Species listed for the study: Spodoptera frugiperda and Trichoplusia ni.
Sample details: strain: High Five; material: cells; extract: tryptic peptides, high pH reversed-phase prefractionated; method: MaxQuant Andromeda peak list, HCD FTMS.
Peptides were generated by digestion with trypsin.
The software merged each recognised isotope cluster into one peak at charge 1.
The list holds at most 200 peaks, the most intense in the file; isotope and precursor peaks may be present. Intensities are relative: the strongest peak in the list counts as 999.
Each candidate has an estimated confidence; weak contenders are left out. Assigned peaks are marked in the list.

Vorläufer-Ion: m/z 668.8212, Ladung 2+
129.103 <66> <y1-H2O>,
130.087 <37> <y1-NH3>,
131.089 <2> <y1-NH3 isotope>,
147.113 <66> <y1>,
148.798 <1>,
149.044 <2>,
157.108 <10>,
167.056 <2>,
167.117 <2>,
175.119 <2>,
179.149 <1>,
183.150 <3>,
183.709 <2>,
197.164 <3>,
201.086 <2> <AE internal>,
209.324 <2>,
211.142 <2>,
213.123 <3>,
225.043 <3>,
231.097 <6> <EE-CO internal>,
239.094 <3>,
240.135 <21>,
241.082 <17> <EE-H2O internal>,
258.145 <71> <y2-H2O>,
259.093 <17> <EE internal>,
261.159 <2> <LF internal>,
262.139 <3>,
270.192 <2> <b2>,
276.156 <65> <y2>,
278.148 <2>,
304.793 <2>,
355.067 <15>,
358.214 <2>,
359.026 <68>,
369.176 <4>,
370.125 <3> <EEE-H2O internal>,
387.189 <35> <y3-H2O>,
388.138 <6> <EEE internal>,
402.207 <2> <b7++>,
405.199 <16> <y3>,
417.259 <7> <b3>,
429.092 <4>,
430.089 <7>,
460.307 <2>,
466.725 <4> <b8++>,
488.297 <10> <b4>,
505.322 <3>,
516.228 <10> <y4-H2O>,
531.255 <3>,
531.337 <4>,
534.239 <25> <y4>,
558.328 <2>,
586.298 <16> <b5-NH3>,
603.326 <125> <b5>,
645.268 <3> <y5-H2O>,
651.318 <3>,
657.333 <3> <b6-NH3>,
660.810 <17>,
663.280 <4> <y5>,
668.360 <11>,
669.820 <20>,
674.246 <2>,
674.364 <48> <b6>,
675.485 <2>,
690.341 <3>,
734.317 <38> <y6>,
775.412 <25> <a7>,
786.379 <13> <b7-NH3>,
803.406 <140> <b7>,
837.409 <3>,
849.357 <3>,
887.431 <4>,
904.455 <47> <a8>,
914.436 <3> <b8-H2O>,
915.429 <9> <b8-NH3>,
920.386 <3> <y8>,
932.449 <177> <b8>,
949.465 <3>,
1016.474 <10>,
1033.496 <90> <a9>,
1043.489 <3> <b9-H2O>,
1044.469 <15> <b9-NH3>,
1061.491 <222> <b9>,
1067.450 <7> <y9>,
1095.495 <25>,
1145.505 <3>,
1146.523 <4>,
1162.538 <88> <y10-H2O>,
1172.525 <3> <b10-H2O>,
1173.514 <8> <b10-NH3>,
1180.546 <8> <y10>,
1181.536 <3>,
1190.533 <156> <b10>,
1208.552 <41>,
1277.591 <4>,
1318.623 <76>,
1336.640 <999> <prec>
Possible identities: {"RLFADAEEEEK": "99%"}
Modifications: none; Formula: C57H89N15O22; Precursor mass error: -2.1 ppm; Matched intensity: 87%; Backbone bonds with an ion: 10 of 10; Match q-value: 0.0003; Neutral mass: 1335.628 Da; Order not shown by the fragments: none